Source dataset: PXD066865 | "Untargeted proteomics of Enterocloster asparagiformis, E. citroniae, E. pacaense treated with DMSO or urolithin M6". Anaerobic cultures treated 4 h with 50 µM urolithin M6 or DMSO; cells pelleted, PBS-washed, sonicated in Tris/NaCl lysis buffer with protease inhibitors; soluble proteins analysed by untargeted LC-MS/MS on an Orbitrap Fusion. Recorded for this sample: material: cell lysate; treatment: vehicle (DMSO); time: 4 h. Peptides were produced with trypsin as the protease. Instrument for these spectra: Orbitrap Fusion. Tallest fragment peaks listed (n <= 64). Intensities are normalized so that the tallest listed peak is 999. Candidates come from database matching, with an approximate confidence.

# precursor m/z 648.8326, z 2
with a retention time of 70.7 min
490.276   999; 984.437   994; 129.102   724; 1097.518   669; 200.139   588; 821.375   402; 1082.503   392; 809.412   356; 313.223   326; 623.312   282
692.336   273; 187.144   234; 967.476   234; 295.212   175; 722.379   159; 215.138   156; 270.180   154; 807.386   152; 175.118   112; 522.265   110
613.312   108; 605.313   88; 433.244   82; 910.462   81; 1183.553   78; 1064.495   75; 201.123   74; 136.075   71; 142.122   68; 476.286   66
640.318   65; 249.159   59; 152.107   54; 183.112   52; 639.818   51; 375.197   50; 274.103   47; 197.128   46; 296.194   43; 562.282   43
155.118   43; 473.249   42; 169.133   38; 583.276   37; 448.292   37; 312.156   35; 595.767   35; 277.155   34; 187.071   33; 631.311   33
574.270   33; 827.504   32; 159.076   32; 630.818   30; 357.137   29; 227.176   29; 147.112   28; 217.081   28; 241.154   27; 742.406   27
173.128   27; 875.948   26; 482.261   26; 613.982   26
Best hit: AKIYESDPFAR
Estimated confidence: 99%
Modifications: none | Monoisotopic mass: 1295.6510 Da | Measured neutral mass: 1295.651 Da | Order taken from the database: S6-D7, P8-A10
Peak identities:
imm(Y) 136.075
y1 175.118
b2-NH3 183.112
b2 200.139
internal ES 217.081
internal IY-CO 249.159
internal IY 277.155
b3-H2O 295.212
b3-NH3 296.194
b3 313.223
a4 448.292
y4-NH3 473.249
b4 476.286
y4 490.276
y10^2 613.312
precursor-NH3^2 640.318
y6 692.336
b7 807.386
y7 821.375
y8 984.437
y9 1097.518
Further peaks fit a co-eluting peptide: LTDGTSVTFAER/2 at m/z 648.83, with b2 215.138, y3 375.197, y4 522.265, y5 623.312, y6 722.379, y7 809.412, y8 910.462, y9 967.476, y10 1082.503, y11 1183.553